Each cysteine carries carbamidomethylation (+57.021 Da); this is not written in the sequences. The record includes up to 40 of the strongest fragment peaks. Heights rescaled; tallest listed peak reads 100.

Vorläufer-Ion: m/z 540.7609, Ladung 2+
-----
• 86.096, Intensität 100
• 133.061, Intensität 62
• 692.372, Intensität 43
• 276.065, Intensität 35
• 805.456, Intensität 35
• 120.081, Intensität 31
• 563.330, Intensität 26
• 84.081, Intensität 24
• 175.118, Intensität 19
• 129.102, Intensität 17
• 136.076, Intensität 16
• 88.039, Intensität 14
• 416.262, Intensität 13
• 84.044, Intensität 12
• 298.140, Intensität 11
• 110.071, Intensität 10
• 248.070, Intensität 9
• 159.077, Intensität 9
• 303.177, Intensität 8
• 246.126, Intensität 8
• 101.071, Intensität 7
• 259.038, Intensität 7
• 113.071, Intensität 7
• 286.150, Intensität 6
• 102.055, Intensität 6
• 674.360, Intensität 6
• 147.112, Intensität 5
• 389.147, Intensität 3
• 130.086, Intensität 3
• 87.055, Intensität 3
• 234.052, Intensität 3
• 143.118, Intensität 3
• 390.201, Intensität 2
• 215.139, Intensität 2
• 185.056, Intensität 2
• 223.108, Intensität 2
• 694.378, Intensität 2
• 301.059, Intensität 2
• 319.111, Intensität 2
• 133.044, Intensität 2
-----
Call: DCLEFIQR
ID confidence: 0.99
Not ruled out: -
Modified residues: only the fixed ones
Formula: C46H73N13O15S
Theoretical neutral mass: 1079.5070 Da
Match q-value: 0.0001
Stretches of unproven order: D1-C2
Fragment assignments: immonium L/I 86.096, y5 692.372, b2 276.065, y6 805.456, immonium F 120.081, y4 563.330, y1 175.118, a1 88.039, y3 416.262, immonium E-18 84.044, a2 248.070, y2 303.177, immonium Q 101.071, y2-17 286.150, immonium E 102.055, y5-18 674.360, b3 389.147, int. LEF 390.201, immonium C(cam) 133.044

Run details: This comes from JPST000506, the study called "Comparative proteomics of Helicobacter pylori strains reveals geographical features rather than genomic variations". Sample conditions: organism: Helicobacter pylori. Enzyme: trypsin.